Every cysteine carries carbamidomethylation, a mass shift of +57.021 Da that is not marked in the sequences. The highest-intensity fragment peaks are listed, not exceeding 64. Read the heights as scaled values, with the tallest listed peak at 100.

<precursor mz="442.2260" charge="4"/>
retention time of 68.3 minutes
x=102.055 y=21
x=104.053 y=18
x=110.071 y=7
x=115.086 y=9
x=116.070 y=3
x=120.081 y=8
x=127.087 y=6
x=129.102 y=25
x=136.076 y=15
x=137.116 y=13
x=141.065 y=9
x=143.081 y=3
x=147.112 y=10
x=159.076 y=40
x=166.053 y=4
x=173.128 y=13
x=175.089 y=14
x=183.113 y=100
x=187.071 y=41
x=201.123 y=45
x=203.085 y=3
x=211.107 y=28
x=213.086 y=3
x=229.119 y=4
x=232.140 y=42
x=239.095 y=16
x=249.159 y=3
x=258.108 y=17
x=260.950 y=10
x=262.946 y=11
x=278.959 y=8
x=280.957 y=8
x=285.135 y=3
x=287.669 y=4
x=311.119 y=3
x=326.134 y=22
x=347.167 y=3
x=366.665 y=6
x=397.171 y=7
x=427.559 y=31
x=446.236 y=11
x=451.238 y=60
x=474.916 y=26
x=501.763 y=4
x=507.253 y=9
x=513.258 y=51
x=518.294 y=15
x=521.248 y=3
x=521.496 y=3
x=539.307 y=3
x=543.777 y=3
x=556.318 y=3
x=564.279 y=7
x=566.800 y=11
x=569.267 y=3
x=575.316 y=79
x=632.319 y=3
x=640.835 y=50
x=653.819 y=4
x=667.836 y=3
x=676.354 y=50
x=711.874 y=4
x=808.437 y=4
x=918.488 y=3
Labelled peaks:
102.055	a1
104.053	imm M
110.071	imm H
115.086	int. AA-CO
143.081	int. AA
159.076	int. DA-CO
175.089	int. AM-CO
187.071	int. DA
201.123	a2
203.085	int. AM
211.107	b2-H2O
229.119	b2
232.140	y2
258.108	int. DAA
287.669	y5 2+
326.134	b3-H2O
347.167	y3
397.171	b4-H2O
427.559	y11 3+
446.236	y4
451.238	y12 3+
474.916	y13 3+
513.258	y14 3+
518.294	y9 2+
556.318	y5-H2O
566.800	y10-NH3 2+
575.316	y10 2+
632.319	y11-NH3 2+
640.835	y11 2+
667.836	y12-NH3 2+
676.354	y12 2+
711.874	y13 2+
808.437	y7
Potential peptides:
#1 EVDAAMNARPHKVDGR [confident]
Chemical formula: C72H120N26O24S
Share of listed intensity explained: 69%

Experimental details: Sample from Homo sapiens. Fragmentation | HCD.